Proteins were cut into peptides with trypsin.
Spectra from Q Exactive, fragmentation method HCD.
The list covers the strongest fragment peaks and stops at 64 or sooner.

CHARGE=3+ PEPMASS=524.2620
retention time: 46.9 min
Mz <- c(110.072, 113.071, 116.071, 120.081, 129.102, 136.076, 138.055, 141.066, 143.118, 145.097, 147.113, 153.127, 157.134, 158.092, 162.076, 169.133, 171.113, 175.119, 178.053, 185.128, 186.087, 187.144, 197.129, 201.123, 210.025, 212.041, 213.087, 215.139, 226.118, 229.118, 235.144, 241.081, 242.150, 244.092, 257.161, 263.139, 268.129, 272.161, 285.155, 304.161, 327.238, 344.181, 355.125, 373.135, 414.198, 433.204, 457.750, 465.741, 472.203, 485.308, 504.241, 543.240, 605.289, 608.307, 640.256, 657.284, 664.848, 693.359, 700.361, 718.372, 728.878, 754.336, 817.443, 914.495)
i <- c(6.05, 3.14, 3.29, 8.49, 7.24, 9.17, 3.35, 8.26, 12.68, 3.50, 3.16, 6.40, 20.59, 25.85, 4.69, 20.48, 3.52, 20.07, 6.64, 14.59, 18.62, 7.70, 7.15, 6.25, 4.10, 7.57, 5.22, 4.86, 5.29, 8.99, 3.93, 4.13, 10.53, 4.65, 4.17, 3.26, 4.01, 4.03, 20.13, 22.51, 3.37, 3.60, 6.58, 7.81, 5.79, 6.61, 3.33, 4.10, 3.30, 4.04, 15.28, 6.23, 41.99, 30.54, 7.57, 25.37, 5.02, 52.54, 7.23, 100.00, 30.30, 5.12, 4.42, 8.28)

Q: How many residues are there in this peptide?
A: 14 residues.

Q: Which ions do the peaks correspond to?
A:
175.119 y1
304.161 y2
433.204 y3
504.241 y4
605.289 y5
718.372 y6
817.443 y7
914.495 y8
457.750 y8²⁺
186.087 b2
285.155 b3
414.198 b4
543.240 b5
657.284 b6
754.336 b7
700.361 y6-H2O
268.129 b3-NH3
640.256 b6-NH3
158.092 a2
257.161 a3
143.118 int(AV-CO)
169.133 int(PV-CO)
171.113 int(AV)
187.144 int(LT-CO)
197.129 int(PV)
201.123 int(VE-CO)
215.139 int(LT)
229.118 int(VE)
244.092 int(EN)
355.125 int(EEN-H2O)
373.135 int(EEN)
472.203 int(VEEN)

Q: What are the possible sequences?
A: NAVEENPVLTAEER
Probability: 99%

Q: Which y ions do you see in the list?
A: y1, y2, y3, y4, y5, y6, y7 and y8.

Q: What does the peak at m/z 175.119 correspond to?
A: The peak at m/z 175.119 is assigned to y1, which represents the last residue (R), charge 1+.

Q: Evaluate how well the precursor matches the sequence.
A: Against the calculated m/z of 524.2618, the error is +0.4 ppm.

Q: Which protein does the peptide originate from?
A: 14-3-3 domain-containing protein (PLOB_00036840, A0ABN8SBA4), residues 29 to 42; it is shared, with other genes numbering 1.